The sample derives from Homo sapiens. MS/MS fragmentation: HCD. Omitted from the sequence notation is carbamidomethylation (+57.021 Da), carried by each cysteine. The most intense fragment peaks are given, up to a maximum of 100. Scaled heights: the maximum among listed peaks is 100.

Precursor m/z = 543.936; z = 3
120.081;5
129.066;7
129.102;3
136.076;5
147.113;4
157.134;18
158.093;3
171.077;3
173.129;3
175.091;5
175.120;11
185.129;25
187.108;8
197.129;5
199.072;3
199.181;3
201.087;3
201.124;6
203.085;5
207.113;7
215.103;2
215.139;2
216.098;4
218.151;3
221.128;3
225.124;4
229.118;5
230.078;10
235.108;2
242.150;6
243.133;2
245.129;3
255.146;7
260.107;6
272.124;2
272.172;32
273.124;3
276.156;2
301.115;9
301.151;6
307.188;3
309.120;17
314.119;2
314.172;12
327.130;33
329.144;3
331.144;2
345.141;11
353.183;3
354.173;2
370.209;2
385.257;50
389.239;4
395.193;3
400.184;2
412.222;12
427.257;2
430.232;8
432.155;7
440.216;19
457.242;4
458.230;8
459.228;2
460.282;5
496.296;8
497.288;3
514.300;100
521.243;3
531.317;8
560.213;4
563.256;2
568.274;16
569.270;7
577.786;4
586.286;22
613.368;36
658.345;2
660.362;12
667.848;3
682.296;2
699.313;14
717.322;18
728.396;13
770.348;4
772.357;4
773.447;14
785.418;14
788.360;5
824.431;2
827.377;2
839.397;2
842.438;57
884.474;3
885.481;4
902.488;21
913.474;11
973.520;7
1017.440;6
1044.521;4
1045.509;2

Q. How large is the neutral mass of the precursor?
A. Neutral mass = 3 × (m/z − 1.00728) = 1628.786 Da.

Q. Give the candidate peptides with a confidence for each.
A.
1) ESQIQMAGGDVELPR | 0.99

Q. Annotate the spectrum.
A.
175.12  y1 +R
272.17  y2 +P
385.26  y3 +L
514.30  y4 +E
613.37  y5 +V
307.19  y5++
728.40  y6 +D
785.42  y7 +G
842.44  y8 +G
913.47  y9 +A
457.24  y9++
1044.52  y10 +M
345.14  b3 +ESQ
458.23  b4 +I
586.29  b5 +Q
717.32  b6 +M
788.36  b7 +A
1017.44  b10 +GGD
158.09  y1-NH3
255.15  y2-NH3
824.43  y8-H2O
577.79  y11-H2O++
199.07  b2-H2O
327.13  b3-H2O
440.22  b4-H2O
568.27  b5-H2O
699.31  b6-H2O
770.35  b7-H2O
827.38  b8-H2O
430.23  a4
129.07  internal AG
175.09  internal MA-CO
187.11  internal DV-CO
201.12  internal VE-CO
203.09  internal MA
215.10  internal DV
215.14  internal EL-CO
216.10  internal SQ
225.12  internal EL-H2O
229.12  internal VE
230.08  internal GGD
242.15  internal QI
243.13  internal EL
260.11  internal QM
272.12  internal GDV
301.12  internal AGGD
329.14  internal GGDV
331.14  internal QMA
370.21  internal QIQ

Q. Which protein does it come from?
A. Complexin-3 (CPLX3, Q8WVH0), residues 89 to 103.